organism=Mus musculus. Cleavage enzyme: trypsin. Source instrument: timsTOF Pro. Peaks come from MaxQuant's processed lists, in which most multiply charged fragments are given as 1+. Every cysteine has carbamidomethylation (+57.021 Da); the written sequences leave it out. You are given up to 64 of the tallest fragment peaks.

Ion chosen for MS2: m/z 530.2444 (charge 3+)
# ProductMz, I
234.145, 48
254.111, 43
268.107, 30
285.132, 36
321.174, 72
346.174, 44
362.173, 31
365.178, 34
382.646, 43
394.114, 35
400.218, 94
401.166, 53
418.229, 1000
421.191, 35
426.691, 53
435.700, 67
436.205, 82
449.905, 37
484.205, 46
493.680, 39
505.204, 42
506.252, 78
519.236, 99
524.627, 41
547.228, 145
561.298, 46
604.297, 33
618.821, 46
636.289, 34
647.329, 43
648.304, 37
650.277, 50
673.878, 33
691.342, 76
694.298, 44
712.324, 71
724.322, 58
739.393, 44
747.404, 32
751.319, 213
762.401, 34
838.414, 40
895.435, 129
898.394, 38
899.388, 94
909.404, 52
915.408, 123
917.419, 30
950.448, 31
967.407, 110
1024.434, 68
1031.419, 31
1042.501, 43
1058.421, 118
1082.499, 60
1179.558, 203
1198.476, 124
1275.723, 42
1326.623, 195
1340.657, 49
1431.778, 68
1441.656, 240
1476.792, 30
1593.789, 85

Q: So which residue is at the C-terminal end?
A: K, that is, lysine.

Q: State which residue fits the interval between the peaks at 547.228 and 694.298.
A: The gap is 147.070, which matches phenylalanine (F), residue mass 147.068.

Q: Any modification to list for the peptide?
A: No modifications to list.

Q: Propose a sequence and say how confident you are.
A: FDFHFGFCIPSSK
Confidence: 99%
Competing matches: -

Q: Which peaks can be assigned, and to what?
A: 234.145 = y2+ +SK, 321.174 = y3+ +S, 418.229 = y4+ +P, 691.342 = y6+ +CI, 346.174 = y6++, 838.414 = y7+ +F, 895.435 = y8+ +G, 1042.501 = y9+ +F, 1179.558 = y10+ +H, 1326.623 = y11+ +F, 1441.656 = y12+ +D, 547.228 = b4+, 694.298 = b5+ +F, 751.319 = b6+ +G, 898.394 = b7+ +F, 1058.421 = b8+ +C, 400.218 = y4-H2O+, 712.324 = y12-H2O++, 519.236 = a4+, 285.132 = internal FH, 421.191 = internal FCI

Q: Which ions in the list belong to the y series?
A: y2, y3, y4, y6, y7, y8, y9, y10, y11 and y12.

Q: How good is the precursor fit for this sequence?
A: theoretical_mz=530.2466; error=-4.2 ppm.

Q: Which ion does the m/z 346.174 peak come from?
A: m/z 346.174, ion y6++, the last 6 residues (CIPSSK), charge 2+.

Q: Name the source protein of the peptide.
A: Protein unc-119 homolog A (Unc119, Q9Z2R6), residues 175 to 187.